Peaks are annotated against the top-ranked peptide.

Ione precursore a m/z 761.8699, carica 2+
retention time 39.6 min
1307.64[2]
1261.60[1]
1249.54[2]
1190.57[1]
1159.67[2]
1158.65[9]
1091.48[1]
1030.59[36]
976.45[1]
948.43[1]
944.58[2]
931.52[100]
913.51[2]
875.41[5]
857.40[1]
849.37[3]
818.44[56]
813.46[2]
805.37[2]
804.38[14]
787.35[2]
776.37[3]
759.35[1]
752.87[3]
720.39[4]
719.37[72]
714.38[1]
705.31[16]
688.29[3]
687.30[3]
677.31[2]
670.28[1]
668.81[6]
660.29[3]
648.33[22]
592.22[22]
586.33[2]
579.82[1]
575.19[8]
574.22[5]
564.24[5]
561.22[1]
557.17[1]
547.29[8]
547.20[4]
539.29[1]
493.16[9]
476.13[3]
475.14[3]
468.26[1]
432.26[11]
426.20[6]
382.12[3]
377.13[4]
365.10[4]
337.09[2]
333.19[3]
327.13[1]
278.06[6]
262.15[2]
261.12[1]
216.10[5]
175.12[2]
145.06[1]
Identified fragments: y1 +R 175.12, y2 +S 262.15, y3 +A 333.19, y4 +V 432.26, y5 +D 547.29, y6 +T 648.33, y7 +A 719.37, y8 +V 818.44, y9 +L 931.52, y10 +V 1030.59, y11 +Q 1158.65, y11 2+ 579.82, y12 +C(+45.99) 1307.64, b2 +SG 145.06, b3 +A 216.10, b4 +C(+45.99) 365.10, b5 +Q 493.16, b6 +V 592.22, b7 +L 705.31, b8 +V 804.38, b9 +A 875.41, b10 +T 976.45, b11 +D 1091.48, b12 +V 1190.57, b13 +A 1261.60, y9-H2O 913.51, b5-H2O 475.14, b5-NH3 476.13, b6-H2O 574.22, b6-NH3 575.19, b7-H2O 687.30, b7-NH3 688.29, b8-NH3 787.35, b9-H2O 857.40, a4 337.09, a7 677.31, a8 776.37, precursor-H2O 2+ 752.87, C(+45.99)Q internal 278.06, C(+45.99)QV internal 377.13, b8 isotope 805.37, y11 isotope 1159.67
Assignment: SGAC(+45.99)QVLVATDVASR 99%
Elemental formula: C61H107N19O22S2; Calculated mass: 1521.7279 Da; Precursor error: -1.8 ppm; Share of listed intensity explained: 89%; From protein: Probable eukaryotic initiation factor 4A (Tb10.61.2130, Q388E8); Protein positions: 460-474; Measured neutral mass: 1521.725 Da

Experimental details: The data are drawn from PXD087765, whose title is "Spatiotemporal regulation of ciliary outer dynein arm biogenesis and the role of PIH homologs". The sample derives from Trypanosoma brucei. Sample conditions: genotype: PIH1D1 RNAi knockdown. Cleavage enzyme: trypsin. The measurements were made on TripleTOF 5600.